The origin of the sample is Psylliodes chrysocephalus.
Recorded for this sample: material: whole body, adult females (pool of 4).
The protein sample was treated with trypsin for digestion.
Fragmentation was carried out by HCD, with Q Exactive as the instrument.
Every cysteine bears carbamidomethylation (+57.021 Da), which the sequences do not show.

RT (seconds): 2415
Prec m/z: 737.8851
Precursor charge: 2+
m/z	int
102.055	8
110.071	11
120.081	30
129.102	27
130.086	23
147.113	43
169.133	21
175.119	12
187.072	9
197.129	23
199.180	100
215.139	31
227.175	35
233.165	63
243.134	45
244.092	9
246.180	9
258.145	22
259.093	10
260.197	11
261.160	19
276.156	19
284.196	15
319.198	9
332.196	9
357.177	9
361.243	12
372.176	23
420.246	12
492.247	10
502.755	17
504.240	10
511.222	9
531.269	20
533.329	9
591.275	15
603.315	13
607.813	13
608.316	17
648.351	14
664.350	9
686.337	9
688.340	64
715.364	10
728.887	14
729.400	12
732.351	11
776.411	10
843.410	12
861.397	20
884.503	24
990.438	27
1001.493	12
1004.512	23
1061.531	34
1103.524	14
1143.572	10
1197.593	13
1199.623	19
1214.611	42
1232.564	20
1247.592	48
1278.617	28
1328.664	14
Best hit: FIAALRPDWEEK
Est. probability: 99%
Elemental formula: C69H103N17O19
Mass error: -4.0 ppm
From protein: Microtubule-actin cross-linking factor 1 (PSYICH_LOCUS2778, A0A9P0CN41)
Species: Psylliodes chrysocephalus
Annotation: a2 = 233.165, y1 = 147.113, y10 = 1214.611, imm F = 120.081, y1-H2O = 129.102, b8 = 884.503, y1-NH3 = 130.086, y2-H2O = 258.145, y2 = 276.156, b2 = 261.160, b10 = 1199.623, y10^2+i = 608.316, y4 = 591.275, b11 = 1328.664, precursor-H2O^2 = 728.887, y10-NH3 = 1197.593, y10^2 = 607.813, y9 = 1143.572, y11^2 = 664.350, b3 = 332.196, imm E = 102.055
Looks chimeric with: LIGEGPMQDITTAK (2+), giving b2 = 227.175, b3 = 284.196, y3 = 319.198, y4 = 420.246, y5 = 533.329, y7 = 776.411, y9 = 1004.512, y10 = 1061.531, y12 = 1247.592